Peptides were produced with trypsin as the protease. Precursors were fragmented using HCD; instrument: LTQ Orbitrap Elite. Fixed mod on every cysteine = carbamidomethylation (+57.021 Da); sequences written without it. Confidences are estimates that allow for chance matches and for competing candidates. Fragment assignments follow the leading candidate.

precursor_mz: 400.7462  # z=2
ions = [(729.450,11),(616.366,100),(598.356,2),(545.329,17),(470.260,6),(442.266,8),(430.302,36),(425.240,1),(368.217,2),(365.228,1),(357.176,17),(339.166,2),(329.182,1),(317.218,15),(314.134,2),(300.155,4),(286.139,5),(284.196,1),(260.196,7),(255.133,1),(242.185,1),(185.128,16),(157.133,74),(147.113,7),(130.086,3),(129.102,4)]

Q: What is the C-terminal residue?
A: That is lysine (K).

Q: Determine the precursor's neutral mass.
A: The value is 799.478 Da, the product of (m/z − 1.00728) and 2.

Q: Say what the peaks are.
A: 147.11 (y1), 260.20 (y2), 317.22 (y3), 430.30 (y4), 545.33 (y5), 616.37 (y6), 729.45 (y7), 365.23 (y7²⁺), 185.13 (b2), 129.10 (y1-H2O), 130.09 (y1-NH3), 242.19 (y2-H2O), 598.36 (y6-H2O), 157.13 (a2), 284.20 (int. LGL), 286.14 (int. DLG), 300.16 (int. LAD), 357.18 (int. ADLG)

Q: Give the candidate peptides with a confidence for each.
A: ALADLGLK [0.99]

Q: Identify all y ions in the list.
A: y1, y2, y3, y4, y5, y6 and y7.

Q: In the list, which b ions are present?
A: b2.